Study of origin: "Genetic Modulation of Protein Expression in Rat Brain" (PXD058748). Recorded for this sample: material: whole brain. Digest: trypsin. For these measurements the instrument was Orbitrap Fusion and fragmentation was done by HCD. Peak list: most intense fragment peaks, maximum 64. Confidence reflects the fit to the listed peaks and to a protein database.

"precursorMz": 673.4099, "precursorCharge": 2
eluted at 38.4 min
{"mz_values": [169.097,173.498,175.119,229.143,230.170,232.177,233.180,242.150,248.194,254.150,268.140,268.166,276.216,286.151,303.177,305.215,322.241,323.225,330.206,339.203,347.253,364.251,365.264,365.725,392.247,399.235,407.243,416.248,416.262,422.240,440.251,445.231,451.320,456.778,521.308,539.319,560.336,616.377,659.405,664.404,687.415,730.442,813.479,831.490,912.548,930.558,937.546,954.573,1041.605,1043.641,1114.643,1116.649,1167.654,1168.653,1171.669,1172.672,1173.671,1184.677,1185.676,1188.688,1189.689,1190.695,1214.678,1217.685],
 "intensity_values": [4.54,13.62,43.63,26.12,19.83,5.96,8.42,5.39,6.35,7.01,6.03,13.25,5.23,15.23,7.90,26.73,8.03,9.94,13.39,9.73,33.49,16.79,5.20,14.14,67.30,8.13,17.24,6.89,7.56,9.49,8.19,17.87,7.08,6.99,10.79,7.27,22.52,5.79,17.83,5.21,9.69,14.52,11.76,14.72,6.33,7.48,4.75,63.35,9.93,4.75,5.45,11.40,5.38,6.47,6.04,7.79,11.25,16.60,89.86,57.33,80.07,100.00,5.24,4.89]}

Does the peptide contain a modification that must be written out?
Yes, modified as follows: a TMTpro tag on the N-terminus.

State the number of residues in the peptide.
10 residues.

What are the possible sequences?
{"[TMTpro]-SPAVATVIQR": 0.99}

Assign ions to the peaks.
* 175.119 = y1
* 242.150 = internal AVA
* 268.166 = internal PAV
* 286.151 = y2-NH3
* 303.177 = y2
* 305.215 = whole tag
* 339.203 = internal PAVA
* 364.251 = a1
* 392.247 = b1
* 399.235 = y3-NH3
* 416.262 = y3
* 440.251 = internal PAVAT
* 539.319 = internal PAVATV
* 560.336 = b3
* 616.377 = y5
* 659.405 = b4
* 664.404 = precursor-H2O++
* 687.415 = y6
* 730.442 = b5
* 813.479 = b6-H2O
* 831.490 = b6
* 912.548 = b7-H2O
* 930.558 = b7
* 937.546 = y9-NH3
* 954.573 = y9
* 1043.641 = b8